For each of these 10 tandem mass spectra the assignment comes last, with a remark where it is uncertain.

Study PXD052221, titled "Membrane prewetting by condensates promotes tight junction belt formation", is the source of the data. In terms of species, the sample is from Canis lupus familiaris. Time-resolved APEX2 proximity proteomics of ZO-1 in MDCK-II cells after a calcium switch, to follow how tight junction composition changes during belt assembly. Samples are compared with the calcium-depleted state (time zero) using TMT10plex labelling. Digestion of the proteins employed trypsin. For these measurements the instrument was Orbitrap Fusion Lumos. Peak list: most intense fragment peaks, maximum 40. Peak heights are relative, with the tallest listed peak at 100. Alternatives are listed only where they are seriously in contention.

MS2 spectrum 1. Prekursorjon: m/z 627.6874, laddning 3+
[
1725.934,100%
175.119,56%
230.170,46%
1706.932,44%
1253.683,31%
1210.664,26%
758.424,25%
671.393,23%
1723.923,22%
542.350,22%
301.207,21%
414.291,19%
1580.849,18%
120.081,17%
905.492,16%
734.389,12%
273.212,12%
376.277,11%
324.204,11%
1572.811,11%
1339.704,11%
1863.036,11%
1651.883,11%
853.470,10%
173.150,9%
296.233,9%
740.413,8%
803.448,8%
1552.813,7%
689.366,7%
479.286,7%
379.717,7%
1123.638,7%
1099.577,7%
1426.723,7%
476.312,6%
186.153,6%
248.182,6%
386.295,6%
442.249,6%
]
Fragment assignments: y1 +R = 175.12, y3++ +K(tmt)D = 324.20, y7 = 1123.64, y8 +S = 1210.66, y9 +E = 1339.70, y10++ +Q = 734.39, y11 +L = 1580.85, b1 +(tmt)-A = 301.21, b2 +L = 414.29, b3 +Q = 542.35, b4 +E = 671.39, b5 +S = 758.42, b6 +F = 905.49, b11 = 1706.93, y4-H2O++ = 379.72, b5-H2O = 740.41, a1 = 273.21, a2 = 386.30, int SEK(tmt)D = 689.37, Imm-F = 120.08, tag ion = 230.17
Putative IDs:
1. (tmt)-ALQESFLSEK(tmt)DR: confident, 99%
Monoisotopic mass: 1880.0409 Da; Backbone bonds with an ion: 8 of 11; Organism: Canis lupus

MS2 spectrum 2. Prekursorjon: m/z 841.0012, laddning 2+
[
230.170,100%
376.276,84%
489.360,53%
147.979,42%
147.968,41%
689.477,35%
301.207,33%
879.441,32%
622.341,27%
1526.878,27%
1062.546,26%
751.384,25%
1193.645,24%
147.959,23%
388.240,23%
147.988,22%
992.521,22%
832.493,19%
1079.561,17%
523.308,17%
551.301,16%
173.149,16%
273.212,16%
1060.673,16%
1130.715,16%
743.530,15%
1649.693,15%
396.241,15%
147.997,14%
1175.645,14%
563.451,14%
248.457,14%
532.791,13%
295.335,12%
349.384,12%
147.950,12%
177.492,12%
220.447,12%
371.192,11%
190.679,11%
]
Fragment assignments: y1 +K(tmt) = 376.28, y2 +L = 489.36, y4 +SI = 689.48, b1 +(tmt)-A = 301.21, b2 +S = 388.24, b3 +Y = 551.30, b4 +A = 622.34, b5 +E = 751.38, b6 +Q = 879.44, b7 +L = 992.52, b8 +S = 1079.56, a1 = 273.21, a3 = 523.31, precursor-NH3++ = 832.49, int EQL = 371.19, tag ion = 230.17
Putative IDs:
1. (tmt)-ASYAEQLSILK(tmt): confident, 99%
Monoisotopic mass: 1679.9864 Da; Backbone bonds with an ion: 10 of 10; Organism: Canis lupus

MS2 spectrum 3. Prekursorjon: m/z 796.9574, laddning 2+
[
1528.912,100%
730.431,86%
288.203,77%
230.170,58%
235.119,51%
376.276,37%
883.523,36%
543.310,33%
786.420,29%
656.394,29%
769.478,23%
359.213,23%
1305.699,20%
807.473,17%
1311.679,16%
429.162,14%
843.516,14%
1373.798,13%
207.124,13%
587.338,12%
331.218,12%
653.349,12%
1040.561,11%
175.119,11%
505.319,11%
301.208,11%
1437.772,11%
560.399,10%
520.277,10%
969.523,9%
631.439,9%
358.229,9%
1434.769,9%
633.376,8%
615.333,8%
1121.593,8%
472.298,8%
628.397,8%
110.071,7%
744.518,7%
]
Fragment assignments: y1 +K(tmt) = 376.28, y3 +AL = 560.40, y4 +A = 631.44, y5 +L = 744.52, b1 +(tmt)-A = 301.21, b2 +G = 358.23, b4 +QE = 615.33, b8-CH4SO = 969.52, b9-CH4SO = 1040.56, a4 = 587.34, tag ion = 230.17
Putative IDs:
1. (tmt)-AGQEM(ox)SLAALK(tmt): probable, 90%
Monoisotopic mass: 1591.9009 Da; Backbone bonds with an ion: 7 of 10; Organism: Canis lupus

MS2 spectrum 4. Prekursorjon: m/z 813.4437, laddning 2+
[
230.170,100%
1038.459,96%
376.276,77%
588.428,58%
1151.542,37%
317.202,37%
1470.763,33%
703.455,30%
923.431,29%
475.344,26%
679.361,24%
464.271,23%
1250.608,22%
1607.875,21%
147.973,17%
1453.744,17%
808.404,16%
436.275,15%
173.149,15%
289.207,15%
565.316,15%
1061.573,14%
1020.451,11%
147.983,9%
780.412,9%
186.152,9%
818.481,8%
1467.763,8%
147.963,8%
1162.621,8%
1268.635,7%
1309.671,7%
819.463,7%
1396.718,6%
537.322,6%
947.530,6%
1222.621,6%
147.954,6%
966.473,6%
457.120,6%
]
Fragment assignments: y1 +K(tmt) = 376.28, y2 +V = 475.34, y3 +L = 588.43, y4 +D = 703.46, y5 +D = 818.48, y6 +E = 947.53, y7 +N = 1061.57, y8 +T = 1162.62, b1 +(tmt)-S = 317.20, b2 +F = 464.27, b3 +T = 565.32, b4 +N = 679.36, b5 +E = 808.40, b6 +D = 923.43, b7 +D = 1038.46, b8 +L = 1151.54, b9 +V = 1250.61, b7-H2O = 1020.45, a1 = 289.21, a2 = 436.28, a3 = 537.32, a5 = 780.41, a9 = 1222.62, tag ion = 230.17
Putative IDs:
1. (tmt)-SFTNEDDLVK(tmt): confident, 99%
Monoisotopic mass: 1624.8714 Da; Backbone bonds with an ion: 9 of 9; Organism: Canis lupus

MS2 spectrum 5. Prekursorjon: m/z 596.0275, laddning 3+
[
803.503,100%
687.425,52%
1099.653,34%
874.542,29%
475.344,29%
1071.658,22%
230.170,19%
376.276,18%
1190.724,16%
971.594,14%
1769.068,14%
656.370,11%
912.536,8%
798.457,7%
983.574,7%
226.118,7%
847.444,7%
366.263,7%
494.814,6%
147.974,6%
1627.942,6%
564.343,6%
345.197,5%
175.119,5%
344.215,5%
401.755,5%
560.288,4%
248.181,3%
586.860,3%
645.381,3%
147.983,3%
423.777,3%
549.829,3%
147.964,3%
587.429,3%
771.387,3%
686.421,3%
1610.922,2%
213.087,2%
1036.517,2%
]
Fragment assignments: y1 +K(tmt) = 376.28, y2 +V = 475.34, y4 +PD = 687.43, y4++ = 344.22, y6 +PQ = 912.54, y7 +A = 983.57, b1 +(tmt)-K(tmt) = 587.43, b3 +TD = 803.50, b4 +A = 874.54, b5 +P = 971.59, b6 +Q = 1099.65, b8++ +PD = 656.37, y5-NH3 = 798.46, a6 = 1071.66, int PD = 213.09, int PQ = 226.12, tag ion = 230.17
Putative IDs:
1. (tmt)-K(tmt)TDAPQPDVK(tmt): confident, 99%
Monoisotopic mass: 1785.0605 Da; Backbone bonds with an ion: 7 of 9; Organism: Canis lupus

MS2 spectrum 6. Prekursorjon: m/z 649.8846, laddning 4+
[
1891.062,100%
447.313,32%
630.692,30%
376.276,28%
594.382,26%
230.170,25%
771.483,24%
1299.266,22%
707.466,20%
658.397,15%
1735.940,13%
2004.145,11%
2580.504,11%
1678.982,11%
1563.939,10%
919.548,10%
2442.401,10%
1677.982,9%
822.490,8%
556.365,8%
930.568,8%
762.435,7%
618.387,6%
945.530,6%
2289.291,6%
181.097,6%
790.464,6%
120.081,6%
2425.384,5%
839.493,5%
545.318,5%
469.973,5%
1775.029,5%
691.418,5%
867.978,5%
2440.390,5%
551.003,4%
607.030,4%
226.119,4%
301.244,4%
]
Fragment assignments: y1 +K(tmt) = 376.28, y2 +A = 447.31, y3 +F = 594.38, y4 +L = 707.47, y5 +D = 822.49, y6 +P = 919.55, b4 = 930.57, b7 +K(tmt)FE = 1563.94, b8 +N = 1677.98, b8++ = 839.49, b9 +P = 1775.03, b10++ +D = 945.53, b10+++ = 630.69, a1 = 301.24, Imm-F = 120.08, tag ion = 230.17, b8 13C = 1678.98
Putative IDs:
1. (tmt)-VK(tmt)EDK(tmt)FENPDLFAK(tmt): confident, 99%
Monoisotopic mass: 2595.5084 Da; Backbone bonds with an ion: 8 of 13

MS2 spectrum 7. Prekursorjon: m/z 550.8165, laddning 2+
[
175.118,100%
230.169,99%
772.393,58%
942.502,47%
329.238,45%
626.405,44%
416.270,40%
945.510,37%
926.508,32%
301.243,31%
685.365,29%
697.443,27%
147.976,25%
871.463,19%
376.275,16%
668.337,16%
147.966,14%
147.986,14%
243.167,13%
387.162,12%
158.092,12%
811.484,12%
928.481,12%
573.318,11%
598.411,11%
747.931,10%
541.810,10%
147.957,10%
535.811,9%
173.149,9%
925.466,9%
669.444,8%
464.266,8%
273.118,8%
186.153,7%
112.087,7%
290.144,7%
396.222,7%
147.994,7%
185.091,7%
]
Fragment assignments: y1 +R = 175.12, y2 +D = 290.14, y6 = 685.37, y7 +S = 772.39, b1 +(tmt)-V = 329.24, b2 +S = 416.27, b4 +PL = 626.41, b5 +A = 697.44, b6 +N = 811.48, b7 +D = 926.51, y1-NH3 = 158.09, y2-NH3 = 273.12, y3-NH3 = 387.16, y6-NH3 = 668.34, a1 = 301.24, a4 = 598.41, a5 = 669.44, precursor-H2O++ = 541.81, int SP = 185.09, int PLAN = 396.22, Imm-R-NH3 = 112.09, tag ion = 230.17
Putative IDs:
1. (tmt)-VSPLANDR: confident, 99%
Monoisotopic mass: 1099.6189 Da; Backbone bonds with an ion: 6 of 7; Organism: Canis lupus

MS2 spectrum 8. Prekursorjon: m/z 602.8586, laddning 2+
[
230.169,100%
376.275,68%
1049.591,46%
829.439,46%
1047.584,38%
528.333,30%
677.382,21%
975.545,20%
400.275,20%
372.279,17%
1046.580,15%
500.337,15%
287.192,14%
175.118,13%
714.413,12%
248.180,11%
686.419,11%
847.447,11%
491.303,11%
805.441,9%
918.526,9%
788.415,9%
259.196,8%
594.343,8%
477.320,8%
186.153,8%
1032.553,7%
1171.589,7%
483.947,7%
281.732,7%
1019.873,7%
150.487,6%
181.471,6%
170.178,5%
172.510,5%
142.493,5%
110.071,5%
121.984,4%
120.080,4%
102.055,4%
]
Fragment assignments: y1 +K(tmt) = 376.28, y2 +D = 491.30, y3 +W = 677.38, y5 +AG = 805.44, y6 +I = 918.53, b1 +(tmt)-G = 287.19, b2 +I = 400.28, b4 +AG = 528.33, b5 +W = 714.41, b6 +D = 829.44, y5-NH3 = 788.42, a1 = 259.20, a2 = 372.28, a4 = 500.34, a5 = 686.42, precursor-NH3++ = 594.34, tag ion = 230.17
Putative IDs:
1. (tmt)-GIAGWDK(tmt): likely, 65%

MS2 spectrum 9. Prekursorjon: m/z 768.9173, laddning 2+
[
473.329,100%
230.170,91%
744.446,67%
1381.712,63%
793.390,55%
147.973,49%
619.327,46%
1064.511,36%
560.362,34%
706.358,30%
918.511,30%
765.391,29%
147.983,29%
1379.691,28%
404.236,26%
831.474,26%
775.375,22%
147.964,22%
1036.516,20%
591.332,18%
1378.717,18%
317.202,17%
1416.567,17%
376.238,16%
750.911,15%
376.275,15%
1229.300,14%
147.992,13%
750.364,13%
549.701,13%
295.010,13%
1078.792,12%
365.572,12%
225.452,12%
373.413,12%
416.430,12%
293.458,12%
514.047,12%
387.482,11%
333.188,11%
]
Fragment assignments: y1 +K(tmt) = 376.28, y2 +P = 473.33, y3 +S = 560.36, y5 +PS = 744.45, y6 +S = 831.47, y7 +S = 918.51, b1 +(tmt)-S = 317.20, b2 +S = 404.24, b4 +SQ = 619.33, b5 +S = 706.36, b6 +S = 793.39, b9 +PSS = 1064.51, b6-H2O = 775.38, a2 = 376.24, a4 = 591.33, a6 = 765.39, a9 = 1036.52, tag ion = 230.17
Putative IDs:
1. (tmt)-SSSQSSPSSPK(tmt): confident, 99%
Monoisotopic mass: 1535.8197 Da; Backbone bonds with an ion: 8 of 10; Organism: Canis lupus

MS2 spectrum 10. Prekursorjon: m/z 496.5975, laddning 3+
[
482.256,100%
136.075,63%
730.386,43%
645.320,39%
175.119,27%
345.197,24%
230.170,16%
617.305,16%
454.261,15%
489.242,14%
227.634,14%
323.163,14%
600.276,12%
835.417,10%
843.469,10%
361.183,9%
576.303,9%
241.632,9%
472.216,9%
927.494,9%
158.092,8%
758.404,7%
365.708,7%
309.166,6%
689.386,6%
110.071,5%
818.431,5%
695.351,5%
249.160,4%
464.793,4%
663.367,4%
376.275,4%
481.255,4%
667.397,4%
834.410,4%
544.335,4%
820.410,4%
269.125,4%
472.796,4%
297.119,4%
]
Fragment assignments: y1 +R = 175.12, y3 +GE = 361.18, y4 +Q = 489.24, y5 +Q = 617.31, y6 +L = 730.39, y7 +I = 843.47, b1 +(tmt)-D = 345.20, b2 +H = 482.26, b2++ = 241.63, b3 +Y = 645.32, b3++ = 323.16, b4 +I = 758.40, y1-NH3 = 158.09, y4-NH3 = 472.22, y5-NH3 = 600.28, a2 = 454.26, Imm-H = 110.07, Imm-Y = 136.08, tag ion = 230.17
Putative IDs:
1. (tmt)-DHYILQQGER: confident, 99%
Monoisotopic mass: 1486.7731 Da; Backbone bonds with an ion: 8 of 9; Organism: Canis lupus